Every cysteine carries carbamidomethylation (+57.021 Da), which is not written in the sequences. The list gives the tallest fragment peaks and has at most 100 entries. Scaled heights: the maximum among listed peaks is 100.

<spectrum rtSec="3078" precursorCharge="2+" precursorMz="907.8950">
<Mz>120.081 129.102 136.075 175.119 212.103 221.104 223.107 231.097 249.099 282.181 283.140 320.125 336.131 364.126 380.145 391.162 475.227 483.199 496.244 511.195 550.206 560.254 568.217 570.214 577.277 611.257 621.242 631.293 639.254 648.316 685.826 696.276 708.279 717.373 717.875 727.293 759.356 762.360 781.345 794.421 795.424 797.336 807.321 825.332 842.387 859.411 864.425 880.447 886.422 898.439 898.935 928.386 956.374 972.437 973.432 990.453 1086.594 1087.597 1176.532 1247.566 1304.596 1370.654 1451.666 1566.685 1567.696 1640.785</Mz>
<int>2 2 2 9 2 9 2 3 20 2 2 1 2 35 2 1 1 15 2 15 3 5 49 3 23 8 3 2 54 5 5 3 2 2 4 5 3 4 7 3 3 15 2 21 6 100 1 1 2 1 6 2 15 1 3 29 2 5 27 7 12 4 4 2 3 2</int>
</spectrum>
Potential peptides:
1. (pyro)-QHDFGAWMPNAPSSMR (99%)
Modifications: cyclisation to pyroglutamate on the N-terminus; Formula: C79H111N23O23S2; Theoretical neutral mass: 1813.7665 Da; Explained intensity: 87%; Measured neutral mass: 1813.775 Da
Identified fragments: 120.081 = F immonium; 175.119 = y1; 212.103 = PN internal; 221.104 = a2; 249.099 = b2; 283.140 = PNA internal; 320.125 = DFG internal; 336.131 = a3; 364.126 = b3; 391.162 = DFGA internal; 483.199 = a4; 511.195 = b4; 550.206 = b5-H2O; 560.254 = y5-NH3; 568.217 = b5; 577.277 = y5; 611.257 = a6; 621.242 = b6-H2O; 631.293 = y6-NH3; 639.254 = b6; 648.316 = y6; 762.360 = y7; 797.336 = a7; 807.321 = b7-H2O; 825.332 = b7; 842.387 = y8-NH3; 859.411 = y8; 928.386 = a8; 956.374 = b8; 972.437 = y9-H2O; 973.432 = y9-NH3; 990.453 = y9; 1176.532 = y10; 1247.566 = y11; 1304.596 = y12; 1451.666 = y13; 1566.685 = y14; 1567.696 = y14 13C

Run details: The sample was prepared from Homo sapiens. How were the ions fragmented? By HCD.